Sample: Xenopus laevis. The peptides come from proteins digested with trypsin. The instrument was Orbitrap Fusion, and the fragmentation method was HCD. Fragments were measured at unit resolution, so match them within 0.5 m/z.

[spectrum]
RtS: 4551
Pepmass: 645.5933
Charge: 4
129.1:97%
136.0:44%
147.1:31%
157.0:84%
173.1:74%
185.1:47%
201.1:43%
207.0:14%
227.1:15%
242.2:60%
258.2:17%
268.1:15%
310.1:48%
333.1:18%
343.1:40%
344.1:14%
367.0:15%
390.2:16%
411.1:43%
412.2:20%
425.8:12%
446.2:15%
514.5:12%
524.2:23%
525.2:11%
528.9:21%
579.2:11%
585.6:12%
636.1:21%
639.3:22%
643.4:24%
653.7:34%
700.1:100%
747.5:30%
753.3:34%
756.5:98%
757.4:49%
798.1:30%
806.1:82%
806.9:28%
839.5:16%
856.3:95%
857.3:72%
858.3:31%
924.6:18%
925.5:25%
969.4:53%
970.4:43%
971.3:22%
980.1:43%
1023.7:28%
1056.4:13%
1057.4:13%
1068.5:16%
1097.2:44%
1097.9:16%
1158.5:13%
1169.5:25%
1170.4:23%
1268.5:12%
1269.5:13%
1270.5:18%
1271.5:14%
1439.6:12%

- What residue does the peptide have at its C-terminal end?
  Lysine, K.

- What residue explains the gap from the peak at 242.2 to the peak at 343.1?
  It works out to 100.9, which fits threonine (T) (residue mass 101.0).

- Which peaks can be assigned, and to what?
  700.1 -> b12(2+) | 756.5 -> b13(2+) | 129.1 -> y1-H2O | 856.3 -> y7 | 806.1 -> b14(2+) | 242.2 -> b2 | 969.4 -> y8 | 310.1 -> y2 | 136.0 -> Y immonium | 411.1 -> y3 | 343.1 -> b3 | 753.3 -> y6 | 147.1 -> y1 | 747.5 -> b13-H2O(2+) | 1169.5 -> y20(2+) | 643.4 -> b11(2+) | 524.2 -> y4 | 639.3 -> y5 | 924.6 -> y16(2+) | 1068.5 -> y9 | 367.0 -> b6(2+) | 1268.5 -> b11-NH3 | 579.2 -> b10(2+) | 525.2 -> y4 iso1

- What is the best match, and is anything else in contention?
  * LKTPEYPNGREIIVICNDITYK: 0.99